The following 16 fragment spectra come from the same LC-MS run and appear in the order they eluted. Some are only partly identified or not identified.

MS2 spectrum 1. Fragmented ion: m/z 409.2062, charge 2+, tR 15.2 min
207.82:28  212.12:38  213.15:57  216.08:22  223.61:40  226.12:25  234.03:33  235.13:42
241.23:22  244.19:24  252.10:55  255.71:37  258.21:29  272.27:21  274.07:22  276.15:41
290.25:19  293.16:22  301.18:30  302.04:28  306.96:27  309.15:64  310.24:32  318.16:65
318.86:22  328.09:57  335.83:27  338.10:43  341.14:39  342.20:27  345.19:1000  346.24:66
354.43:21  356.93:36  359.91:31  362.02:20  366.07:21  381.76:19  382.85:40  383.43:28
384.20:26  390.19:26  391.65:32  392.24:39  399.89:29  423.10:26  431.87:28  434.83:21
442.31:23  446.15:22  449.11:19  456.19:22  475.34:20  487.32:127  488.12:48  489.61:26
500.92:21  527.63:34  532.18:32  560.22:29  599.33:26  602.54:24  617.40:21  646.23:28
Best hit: no peptide assigned

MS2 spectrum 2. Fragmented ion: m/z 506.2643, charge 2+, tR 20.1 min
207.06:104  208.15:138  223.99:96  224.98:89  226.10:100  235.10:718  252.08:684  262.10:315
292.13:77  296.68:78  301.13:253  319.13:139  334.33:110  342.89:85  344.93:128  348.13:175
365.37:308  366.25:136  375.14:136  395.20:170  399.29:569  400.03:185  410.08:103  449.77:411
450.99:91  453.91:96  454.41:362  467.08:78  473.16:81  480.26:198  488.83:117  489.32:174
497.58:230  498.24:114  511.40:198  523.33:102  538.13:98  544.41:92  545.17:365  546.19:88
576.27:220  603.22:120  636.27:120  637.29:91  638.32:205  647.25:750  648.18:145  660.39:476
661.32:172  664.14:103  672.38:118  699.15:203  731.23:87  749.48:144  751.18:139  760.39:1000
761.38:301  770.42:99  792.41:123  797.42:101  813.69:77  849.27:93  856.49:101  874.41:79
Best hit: NHIASNIDK - confident, 99%
Bond coverage: 6 of 8
Interpreted peaks: 235.10: b2-NH3, 252.08: b2, 262.10: y2, 348.13: b3-NH3, 365.37: b3, 375.14: y3, 489.32: y4, 523.33: b5, 576.27: y5, 647.25: y6, 648.18: y6 13C, 760.39: y7, 761.38: y7 13C

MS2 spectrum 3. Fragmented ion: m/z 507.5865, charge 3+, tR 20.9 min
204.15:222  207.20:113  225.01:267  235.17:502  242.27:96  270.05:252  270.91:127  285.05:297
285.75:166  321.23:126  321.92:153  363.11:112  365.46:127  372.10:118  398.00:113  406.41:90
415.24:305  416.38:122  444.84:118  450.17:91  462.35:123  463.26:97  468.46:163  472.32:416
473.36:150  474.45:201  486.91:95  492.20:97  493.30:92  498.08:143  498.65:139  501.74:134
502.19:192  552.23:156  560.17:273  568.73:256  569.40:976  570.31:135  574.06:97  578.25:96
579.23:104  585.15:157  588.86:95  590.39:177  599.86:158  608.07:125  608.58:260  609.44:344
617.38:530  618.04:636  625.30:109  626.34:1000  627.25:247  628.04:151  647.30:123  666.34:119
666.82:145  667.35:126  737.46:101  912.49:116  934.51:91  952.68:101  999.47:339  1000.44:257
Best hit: STVPHSASQGPGPNGK - confident, 99%
Bond coverage: 10 of 15
Interpreted peaks: 204.15: y2, 415.24: y4, 472.32: y5, 473.36: y5 13C, 501.74: prec-H2O+++, 568.73: y12++, 569.40: y6, 570.31: y6 13C, 609.44: b6, 617.38: y13++, 626.34: y7, 627.25: y7 13C, 666.82: y14++, 912.49: y10, 999.47: y11, 1000.44: y11 13C

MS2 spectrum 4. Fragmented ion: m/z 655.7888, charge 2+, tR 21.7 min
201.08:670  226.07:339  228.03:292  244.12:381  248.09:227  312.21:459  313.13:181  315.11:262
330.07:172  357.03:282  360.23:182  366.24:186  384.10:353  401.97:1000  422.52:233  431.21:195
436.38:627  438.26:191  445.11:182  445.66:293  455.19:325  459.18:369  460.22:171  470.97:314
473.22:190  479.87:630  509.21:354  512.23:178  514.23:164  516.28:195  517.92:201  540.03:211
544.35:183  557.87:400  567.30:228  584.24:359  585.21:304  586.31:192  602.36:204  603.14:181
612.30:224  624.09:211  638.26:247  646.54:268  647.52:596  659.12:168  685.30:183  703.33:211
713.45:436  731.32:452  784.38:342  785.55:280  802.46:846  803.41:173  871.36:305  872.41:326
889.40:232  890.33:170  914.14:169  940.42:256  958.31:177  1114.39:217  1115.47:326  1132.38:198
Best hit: VTEEGSQASSSSAA - confident, 99%
Bond coverage: 8 of 13
Interpreted peaks: 201.08: b2, 248.09: y3, 312.21: b3-H2O, 330.07: b3, 431.21: a4, 459.18: b4, 509.21: y6, 516.28: b5, 703.33: a7, 731.32: b7, 784.38: b8-H2O, 802.46: b8, 803.41: b8 13C, 871.36: b9-H2O, 889.40: b9, 890.33: b9 13C, 1132.38: b12-H2O

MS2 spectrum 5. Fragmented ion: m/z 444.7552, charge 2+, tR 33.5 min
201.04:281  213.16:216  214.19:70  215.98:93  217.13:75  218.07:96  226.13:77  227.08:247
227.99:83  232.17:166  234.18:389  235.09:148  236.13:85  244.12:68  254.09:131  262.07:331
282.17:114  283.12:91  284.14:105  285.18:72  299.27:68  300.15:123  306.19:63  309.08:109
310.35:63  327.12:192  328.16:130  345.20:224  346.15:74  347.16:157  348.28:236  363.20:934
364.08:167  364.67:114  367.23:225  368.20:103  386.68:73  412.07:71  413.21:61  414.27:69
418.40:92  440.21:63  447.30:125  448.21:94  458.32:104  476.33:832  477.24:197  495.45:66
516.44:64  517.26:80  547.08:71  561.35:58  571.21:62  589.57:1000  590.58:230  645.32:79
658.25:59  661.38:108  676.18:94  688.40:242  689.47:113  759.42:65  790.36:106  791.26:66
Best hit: EAVIITDK - fairly confident, 90% / LSVLEAEK - doubtful, 10%
More than one peptide fits the precursor and some of the fragments.
Bond coverage: 6 of 7
Interpreted peaks, assuming the first: 201.04: b2, 244.12: y2-H2O, 262.07: y2, 282.17: b3-H2O, 300.15: b3, 345.20: y3-H2O or y6++, 363.20: y3, 364.08: y3 13C, 413.21: b4, 476.33: y4, 477.24: y4 13C, 589.57: y5, 590.58: y5 13C, 688.40: y6, 689.47: y6 13C, 759.42: y7

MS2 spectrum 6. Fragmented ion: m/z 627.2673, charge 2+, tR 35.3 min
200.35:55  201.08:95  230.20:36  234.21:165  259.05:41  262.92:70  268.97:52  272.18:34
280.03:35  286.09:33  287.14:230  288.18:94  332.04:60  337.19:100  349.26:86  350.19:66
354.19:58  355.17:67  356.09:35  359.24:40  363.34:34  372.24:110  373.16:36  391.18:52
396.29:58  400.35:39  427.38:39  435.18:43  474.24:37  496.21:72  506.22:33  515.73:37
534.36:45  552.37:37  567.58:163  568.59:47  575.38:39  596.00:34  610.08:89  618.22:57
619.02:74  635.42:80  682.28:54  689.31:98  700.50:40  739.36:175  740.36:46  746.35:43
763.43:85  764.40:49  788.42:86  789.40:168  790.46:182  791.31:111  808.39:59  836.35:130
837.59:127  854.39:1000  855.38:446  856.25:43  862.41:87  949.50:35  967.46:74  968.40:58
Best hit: GDNIN(+0.98)GDAFDSK - confident, 99%
Bond coverage: 7 of 11
Interpreted peaks: 234.21: y2, 259.05: a3, 287.14: b3, 349.26: y3, 372.24: a4, 400.35: b4, 496.21: y4, 682.28: y6, 739.36: y7, 836.35: y8-H2O, 854.39: y8, 855.38: y8 13C, 949.50: y9-H2O, 967.46: y9, 968.40: y9 13C

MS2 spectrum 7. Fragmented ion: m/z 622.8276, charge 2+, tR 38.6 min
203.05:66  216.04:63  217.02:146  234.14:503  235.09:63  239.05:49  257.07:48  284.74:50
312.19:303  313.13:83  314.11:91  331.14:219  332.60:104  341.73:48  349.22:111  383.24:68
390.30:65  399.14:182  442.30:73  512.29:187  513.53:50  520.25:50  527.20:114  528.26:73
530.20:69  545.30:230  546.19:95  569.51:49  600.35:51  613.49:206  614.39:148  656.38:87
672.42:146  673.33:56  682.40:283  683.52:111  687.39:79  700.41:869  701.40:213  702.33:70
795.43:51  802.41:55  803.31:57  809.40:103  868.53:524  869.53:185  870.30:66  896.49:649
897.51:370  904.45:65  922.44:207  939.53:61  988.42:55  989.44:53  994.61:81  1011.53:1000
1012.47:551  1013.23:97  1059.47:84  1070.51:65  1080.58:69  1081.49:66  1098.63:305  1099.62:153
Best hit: RLLETSPVDSQ - confident, 99%
Bond coverage: 7 of 10
Interpreted peaks: 216.04: y2-H2O, 217.02: y2-NH3, 234.14: y2, 331.14: y3-H2O, 349.22: y3, 383.24: b3, 512.29: b4, 527.20: y5-H2O, 545.30: y5, 546.19: y5 13C, 613.49: b5, 672.42: a6, 682.40: b6-H2O, 683.52: b6-H2O 13C, 700.41: b6, 701.40: b6 13C, 896.49: b8, 897.51: b8 13C, 994.61: b9-NH3, 1011.53: b9, 1012.47: b9 13C, 1080.58: b10-H2O, 1098.63: b10, 1099.62: b10 13C

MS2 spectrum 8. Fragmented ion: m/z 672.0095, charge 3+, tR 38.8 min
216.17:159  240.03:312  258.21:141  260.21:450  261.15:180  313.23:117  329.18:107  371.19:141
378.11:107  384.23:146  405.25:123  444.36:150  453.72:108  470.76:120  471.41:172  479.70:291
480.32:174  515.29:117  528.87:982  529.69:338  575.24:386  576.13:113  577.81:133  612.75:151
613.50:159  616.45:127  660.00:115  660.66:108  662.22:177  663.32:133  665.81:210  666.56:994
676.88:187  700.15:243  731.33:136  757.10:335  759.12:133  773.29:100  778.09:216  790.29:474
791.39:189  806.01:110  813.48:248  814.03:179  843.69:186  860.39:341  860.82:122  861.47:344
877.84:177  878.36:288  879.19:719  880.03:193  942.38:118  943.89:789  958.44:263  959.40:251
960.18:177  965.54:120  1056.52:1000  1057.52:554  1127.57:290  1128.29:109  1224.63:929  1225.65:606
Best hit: KEAMDSKPAPVEDNLELK - confident, 99%
Bond coverage: 15 of 17
Interpreted peaks: 258.21: b2, 260.21: y2, 329.18: b3, 371.19: y3-H2O, 444.36: b8++, 470.76: b9-H2O++, 479.70: b9++, 528.87: y9++, 575.24: b5, 576.13: b5 13C, 577.81: b11++, 612.75: y11++, 616.45: y5, 662.22: b6, 676.88: y12++, 700.15: b13++, 731.33: y6, 757.10: b14++, 773.29: b7-NH3, 778.09: y14++, 790.29: b7, 791.39: b7 13C, 813.48: b15++, 843.69: y15++, 860.39: y7, 878.36: b16++, 879.19: y16++, 943.89: y17++, 958.44: b9, 1056.52: y9, 1057.52: y9 13C, 1127.57: y10, 1224.63: y11, 1225.65: y11 13C

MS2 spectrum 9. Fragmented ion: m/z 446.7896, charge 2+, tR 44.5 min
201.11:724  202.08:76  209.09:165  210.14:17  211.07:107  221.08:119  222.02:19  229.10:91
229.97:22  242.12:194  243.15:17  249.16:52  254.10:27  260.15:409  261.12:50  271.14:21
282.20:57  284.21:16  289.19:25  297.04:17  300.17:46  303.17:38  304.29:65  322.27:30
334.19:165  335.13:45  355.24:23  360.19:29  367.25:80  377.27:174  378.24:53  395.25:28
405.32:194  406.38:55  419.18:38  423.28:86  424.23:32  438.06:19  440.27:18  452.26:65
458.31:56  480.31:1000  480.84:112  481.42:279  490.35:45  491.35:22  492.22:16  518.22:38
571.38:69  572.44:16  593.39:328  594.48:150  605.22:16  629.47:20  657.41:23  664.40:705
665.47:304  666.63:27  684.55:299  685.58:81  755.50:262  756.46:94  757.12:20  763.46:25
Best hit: HALIGLIR - tentative, 45% / HALLGLIR - tentative, 45%
Mass alone cannot separate the I and L versions.
Interpreted peaks, assuming the first: 209.09: b2, 271.14: y2-NH3, 304.29: b3-H2O, 322.27: b3, 458.31: y4, 571.38: y5, 572.44: y5 13C, 684.55: y6, 685.58: y6 13C, 755.50: y7, 756.46: y7 13C

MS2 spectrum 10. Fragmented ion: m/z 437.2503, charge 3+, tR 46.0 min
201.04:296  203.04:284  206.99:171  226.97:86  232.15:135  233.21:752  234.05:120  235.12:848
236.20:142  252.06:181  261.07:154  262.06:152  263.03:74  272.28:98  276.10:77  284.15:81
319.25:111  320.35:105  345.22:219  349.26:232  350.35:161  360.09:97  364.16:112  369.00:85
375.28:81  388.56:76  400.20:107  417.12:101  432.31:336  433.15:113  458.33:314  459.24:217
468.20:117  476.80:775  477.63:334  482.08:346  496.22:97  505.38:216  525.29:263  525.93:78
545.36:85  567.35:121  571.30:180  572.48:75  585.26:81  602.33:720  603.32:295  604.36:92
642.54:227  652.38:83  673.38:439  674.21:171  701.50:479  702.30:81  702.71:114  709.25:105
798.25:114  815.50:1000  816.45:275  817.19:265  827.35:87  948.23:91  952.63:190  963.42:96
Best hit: IFPHNVGLGVTR - confident, 99%
Bond coverage: 9 of 11
Interpreted peaks: 233.21: a2, 276.10: y2, 375.28: y3, 432.31: y4, 433.15: y4 13C, 476.80: y9++, 525.29: y10++, 545.36: y5, 602.33: y6, 603.32: y6 13C, 701.50: y7, 815.50: y8, 816.45: y8 13C, 952.63: y9

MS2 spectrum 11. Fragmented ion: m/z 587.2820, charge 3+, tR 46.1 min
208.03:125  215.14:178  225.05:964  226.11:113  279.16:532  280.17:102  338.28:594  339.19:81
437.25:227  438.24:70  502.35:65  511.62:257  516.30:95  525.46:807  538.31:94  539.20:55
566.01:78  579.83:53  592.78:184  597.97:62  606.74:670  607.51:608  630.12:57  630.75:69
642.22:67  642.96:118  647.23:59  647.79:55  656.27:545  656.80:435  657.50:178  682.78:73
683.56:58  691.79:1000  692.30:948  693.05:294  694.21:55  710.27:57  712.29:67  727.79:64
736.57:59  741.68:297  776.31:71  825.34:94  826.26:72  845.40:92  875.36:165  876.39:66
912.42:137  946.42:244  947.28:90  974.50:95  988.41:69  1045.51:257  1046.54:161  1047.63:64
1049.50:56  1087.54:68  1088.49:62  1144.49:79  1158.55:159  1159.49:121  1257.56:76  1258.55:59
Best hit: SHIVTGDDSHYVAVIM(+15.99) - confident, 99%
Bond coverage: 12 of 15
Interpreted peaks: 225.05: b2, 279.16: y2, 338.28: b3, 437.25: b4, 438.24: b4 13C, 516.30: b10-H2O++, 525.46: b10++, 538.31: b5, 597.97: b11-H2O++, 606.74: b11++, 656.27: b12++, 682.78: b13-H2O++, 691.79: b13++, 710.27: b7, 741.68: b14++, 825.34: b8, 912.42: b9, 1049.50: b10

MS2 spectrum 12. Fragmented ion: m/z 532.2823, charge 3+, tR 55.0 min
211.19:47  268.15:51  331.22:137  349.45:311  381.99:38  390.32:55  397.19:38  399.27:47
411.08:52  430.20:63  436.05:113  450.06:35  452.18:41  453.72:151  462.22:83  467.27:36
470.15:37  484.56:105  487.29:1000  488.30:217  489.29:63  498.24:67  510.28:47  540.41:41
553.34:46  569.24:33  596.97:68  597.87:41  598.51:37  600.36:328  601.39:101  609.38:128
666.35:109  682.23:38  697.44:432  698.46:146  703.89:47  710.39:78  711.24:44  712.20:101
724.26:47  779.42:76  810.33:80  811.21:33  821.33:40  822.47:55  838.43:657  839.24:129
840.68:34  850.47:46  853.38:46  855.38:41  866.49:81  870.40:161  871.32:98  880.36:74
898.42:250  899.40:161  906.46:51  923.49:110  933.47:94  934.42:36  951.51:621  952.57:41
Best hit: STLTHDGWPLGVGVR - confident, 99%
Bond coverage: 9 of 14
Interpreted peaks: 331.22: y3, 349.45: y7++, 430.20: y4, 487.29: y5, 488.30: y5 13C, 498.24: b9++, 540.41: b5, 596.97: y11++, 600.36: y6, 601.39: y6 13C, 697.44: y7, 698.46: y7 13C, 703.89: y13++, 712.20: b7, 866.49: y8-NH3, 880.36: b8-H2O, 898.42: b8, 899.40: b8 13C, 923.49: y9-NH3

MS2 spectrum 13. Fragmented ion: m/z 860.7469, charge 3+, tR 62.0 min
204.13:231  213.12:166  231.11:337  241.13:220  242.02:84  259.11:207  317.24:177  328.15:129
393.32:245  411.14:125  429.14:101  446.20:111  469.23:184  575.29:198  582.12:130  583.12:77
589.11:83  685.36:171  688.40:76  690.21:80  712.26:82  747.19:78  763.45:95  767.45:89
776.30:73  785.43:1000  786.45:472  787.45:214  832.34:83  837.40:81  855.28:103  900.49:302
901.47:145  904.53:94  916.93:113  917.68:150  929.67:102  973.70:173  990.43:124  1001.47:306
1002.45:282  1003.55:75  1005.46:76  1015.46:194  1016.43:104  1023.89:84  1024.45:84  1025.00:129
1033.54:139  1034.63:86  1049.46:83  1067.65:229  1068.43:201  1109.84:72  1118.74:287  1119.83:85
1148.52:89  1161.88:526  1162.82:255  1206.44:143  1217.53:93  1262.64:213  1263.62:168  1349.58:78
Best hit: EESTSTLREPSTGGFTDPLEEIGK - confident, 99%
Bond coverage: 17 of 23
Interpreted peaks: 204.13: y2, 231.11: a2, 241.13: b2-H2O, 259.11: b2, 317.24: y3, 328.15: b3-H2O, 393.32: y7++, 429.14: b4-H2O, 446.20: y4, 575.29: y5, 688.40: y6, 712.26: y20+++, 767.45: y7-H2O, 785.43: y7, 786.45: y7 13C, 900.49: y8, 901.47: y8 13C, 904.53: b8, 916.93: y17++, 973.70: y18++, 1001.47: y9, 1005.46: a9, 1015.46: b9-H2O, 1024.45: y19++, 1033.54: b9, 1034.63: b9 13C, 1067.65: y20++, 1109.84: y21-NH3++, 1148.52: y10, 1161.88: y22++, 1217.53: b11 or b23++, 1262.64: y12, 1263.62: y12 13C

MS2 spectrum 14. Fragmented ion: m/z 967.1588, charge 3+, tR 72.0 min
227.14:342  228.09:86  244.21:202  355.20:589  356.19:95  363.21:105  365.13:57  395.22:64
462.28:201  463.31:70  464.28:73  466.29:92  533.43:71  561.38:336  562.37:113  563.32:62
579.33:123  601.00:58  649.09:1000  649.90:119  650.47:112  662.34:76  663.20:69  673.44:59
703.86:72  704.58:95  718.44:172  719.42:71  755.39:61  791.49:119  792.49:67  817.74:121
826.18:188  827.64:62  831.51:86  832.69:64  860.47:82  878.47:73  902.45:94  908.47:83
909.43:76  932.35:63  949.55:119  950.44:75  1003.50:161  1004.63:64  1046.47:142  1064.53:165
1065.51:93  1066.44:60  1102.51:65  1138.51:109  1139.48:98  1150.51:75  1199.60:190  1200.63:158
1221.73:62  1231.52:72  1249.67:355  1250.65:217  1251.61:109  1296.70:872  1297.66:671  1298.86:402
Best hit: PPPAVVTESADGQPEQPPVTAIAEELEK - confident, 99%
Bond coverage: 16 of 27
Interpreted peaks: 363.21: b4, 462.28: b5, 463.31: b5 13C, 561.38: b6, 562.37: b6 13C, 649.09: y12++, 662.34: b7, 718.44: y6, 719.42: y6 13C, 791.49: b8, 792.49: b8 13C, 826.18: y15++, 831.51: y7, 860.47: b9-H2O, 878.47: b9, 902.45: y8, 949.55: b10, 950.44: b10 13C, 1003.50: y9, 1004.63: y9 13C, 1064.53: b11, 1065.51: b11 13C, 1102.51: y10, 1199.60: y11, 1200.63: y11 13C, 1231.52: b13-H2O, 1249.67: b13, 1250.65: b13 13C, 1296.70: y12, 1297.66: y12 13C

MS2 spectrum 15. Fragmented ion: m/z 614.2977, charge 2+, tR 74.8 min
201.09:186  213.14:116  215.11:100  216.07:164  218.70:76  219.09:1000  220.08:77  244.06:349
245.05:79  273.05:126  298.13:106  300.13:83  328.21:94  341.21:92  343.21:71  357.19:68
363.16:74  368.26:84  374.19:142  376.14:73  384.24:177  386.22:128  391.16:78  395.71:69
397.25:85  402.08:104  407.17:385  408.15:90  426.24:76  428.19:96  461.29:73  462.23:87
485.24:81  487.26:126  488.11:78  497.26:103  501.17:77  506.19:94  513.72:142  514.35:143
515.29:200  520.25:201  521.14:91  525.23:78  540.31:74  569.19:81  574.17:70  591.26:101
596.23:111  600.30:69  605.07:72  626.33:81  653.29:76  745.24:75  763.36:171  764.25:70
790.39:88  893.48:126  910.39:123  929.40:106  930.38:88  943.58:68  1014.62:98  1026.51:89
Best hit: NEYLAGDFVSL - confident, 99%
Bond coverage: 7 of 10
Interpreted peaks: 201.09: y2-H2O, 216.07: a2, 219.09: y2, 244.06: b2, 407.17: b3, 408.15: b3 13C, 520.25: b4, 521.14: b4 13C, 574.17: b5-NH3, 591.26: b5, 745.24: b7-H2O, 763.36: b7, 764.25: b7 13C, 910.39: b8

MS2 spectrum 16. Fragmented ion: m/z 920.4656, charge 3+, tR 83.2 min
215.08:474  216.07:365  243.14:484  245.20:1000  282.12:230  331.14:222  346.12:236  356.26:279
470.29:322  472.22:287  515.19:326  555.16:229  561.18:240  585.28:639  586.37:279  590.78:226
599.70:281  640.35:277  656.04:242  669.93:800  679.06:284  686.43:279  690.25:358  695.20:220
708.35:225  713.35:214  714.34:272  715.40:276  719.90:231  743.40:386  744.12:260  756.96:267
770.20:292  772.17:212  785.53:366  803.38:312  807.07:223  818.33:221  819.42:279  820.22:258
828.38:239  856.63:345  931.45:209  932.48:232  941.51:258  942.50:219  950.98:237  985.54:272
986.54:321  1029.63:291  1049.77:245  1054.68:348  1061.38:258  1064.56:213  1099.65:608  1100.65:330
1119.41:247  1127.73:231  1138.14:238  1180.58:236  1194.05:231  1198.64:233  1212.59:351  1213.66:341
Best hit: ASPTTGDIKDILGSVGAETEDSQIELL - fairly confident, 90%
Bond coverage: 8 of 26
Interpreted peaks: 245.20: y2, 356.26: y3-H2O, 515.19: b6, 669.93: b14-H2O++, 679.06: b14++, 715.40: a8, 743.40: b8, 756.96: b16++, 986.54: b10, 1029.63: b21++ or y9-H2O, 1099.65: b11, 1100.65: b11 13C, 1212.59: b12

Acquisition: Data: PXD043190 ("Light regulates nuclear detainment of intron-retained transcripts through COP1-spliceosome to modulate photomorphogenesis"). Organism: Arabidopsis thaliana. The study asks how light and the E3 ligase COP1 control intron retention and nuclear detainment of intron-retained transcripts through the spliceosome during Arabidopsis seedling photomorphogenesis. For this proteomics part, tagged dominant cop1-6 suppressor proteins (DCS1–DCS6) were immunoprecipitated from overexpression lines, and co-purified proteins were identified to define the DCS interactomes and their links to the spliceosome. The sample: genotype: DCS6 overexpression (YFP tag); treatment: immunoprecipitation bait DCS6 (YFP tag). Proteins were proteolysed with trypsin. Recorded with HCD fragmentation (instrument: Orbitrap Fusion). Fragment tolerance: 0.5 m/z.